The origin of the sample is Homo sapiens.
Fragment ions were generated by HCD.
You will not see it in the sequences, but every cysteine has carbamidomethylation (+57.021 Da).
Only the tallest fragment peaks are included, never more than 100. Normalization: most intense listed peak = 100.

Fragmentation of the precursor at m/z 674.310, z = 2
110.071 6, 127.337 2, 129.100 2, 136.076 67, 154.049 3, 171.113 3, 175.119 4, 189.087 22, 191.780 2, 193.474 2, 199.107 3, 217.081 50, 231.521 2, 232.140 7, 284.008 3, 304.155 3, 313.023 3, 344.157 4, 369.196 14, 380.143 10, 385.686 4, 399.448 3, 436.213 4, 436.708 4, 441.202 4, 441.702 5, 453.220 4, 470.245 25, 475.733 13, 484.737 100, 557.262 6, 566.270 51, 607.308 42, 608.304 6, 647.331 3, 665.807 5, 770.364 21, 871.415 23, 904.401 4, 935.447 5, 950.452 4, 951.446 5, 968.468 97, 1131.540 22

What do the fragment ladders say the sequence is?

The precursor at m/z 674.310 with charge 2+ has a neutral mass of 1346.605 Da.

Start at 19.018 (water plus a proton) and follow the y series from the C-terminus:
y1 175.119: +156.101 = R
y2 232.140: +57.021 = G
y3 369.196: +137.056 = H
y4 470.245: +101.049 = T
y5 607.308: +137.063 = H
y6 770.364: +163.056 = Y
y7 871.415: +101.051 = T
y8 968.468: +97.053 = P
y9 1131.540: +163.072 = Y
From the last y ion to the whole peptide (MH+): 216.07 = perhaps D + T, or E + S (order unknown)

Here is the b series, read from the N-terminus and starting from a proton (1.007):
b2 217.081: +216.074 = perhaps D + T, or E + S (order unknown)
b3 380.143: +163.062 = Y

What the steps support is [216.074 Da]YPTYHTHGR; they leave the rest open.

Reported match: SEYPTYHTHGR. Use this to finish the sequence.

216.074 = SE (calculated 216.075)
Whole peptide: calculated 1346.600 Da, measured 1346.605.

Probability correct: 99%
Ions assigned: 175.119 -> y1, 232.140 -> y2, 369.196 -> y3, 470.245 -> y4, 607.308 -> y5, 304.155 -> y5(2+), 770.364 -> y6, 385.686 -> y6(2+), 871.415 -> y7, 436.213 -> y7(2+), 968.468 -> y8, 484.737 -> y8(2+), 1131.540 -> y9, 566.270 -> y9(2+), 217.081 -> b2, 380.143 -> b3, 453.220 -> y4-NH3, 950.452 -> y8-H2O, 951.446 -> y8-NH3, 475.733 -> y8-H2O(2+), 557.262 -> y9-H2O(2+), 189.087 -> a2, 171.113 -> internal PT-CO, 199.107 -> internal PT, 110.071 -> immonium H, 136.076 -> immonium Y